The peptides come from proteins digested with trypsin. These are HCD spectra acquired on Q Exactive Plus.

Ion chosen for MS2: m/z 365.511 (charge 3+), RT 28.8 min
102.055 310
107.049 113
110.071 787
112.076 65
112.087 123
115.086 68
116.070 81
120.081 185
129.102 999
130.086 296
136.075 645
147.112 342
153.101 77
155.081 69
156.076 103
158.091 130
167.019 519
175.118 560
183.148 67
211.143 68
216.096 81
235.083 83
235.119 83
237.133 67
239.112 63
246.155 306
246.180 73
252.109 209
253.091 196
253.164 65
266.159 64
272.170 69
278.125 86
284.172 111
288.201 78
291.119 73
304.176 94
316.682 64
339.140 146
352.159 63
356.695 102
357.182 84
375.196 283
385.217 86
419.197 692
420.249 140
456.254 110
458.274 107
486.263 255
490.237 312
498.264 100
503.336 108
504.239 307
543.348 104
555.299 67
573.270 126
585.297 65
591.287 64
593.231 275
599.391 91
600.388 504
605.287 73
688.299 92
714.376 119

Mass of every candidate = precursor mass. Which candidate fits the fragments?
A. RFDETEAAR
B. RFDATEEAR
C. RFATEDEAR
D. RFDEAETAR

Final answer: B, RFDATEEAR. b and y ions that find a matching peak: 4 for A, 9 for B, 4 for C and 4 for D.

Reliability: 0.99
Annotation: 419.197 [b3], 175.118 [y1], 490.237 [b4], 102.055 [E immonium], 504.239 [y4], 246.155 [y2], 375.196 [y3], 120.081 [F immonium], 158.091 [y1-NH3], 573.270 [b5-H2O], 112.087 [R-NH3 immonium], 304.176 [b2], 357.182 [y3-H2O], 605.287 [y5], 591.287 [b5], 352.159 [b6-NH3++]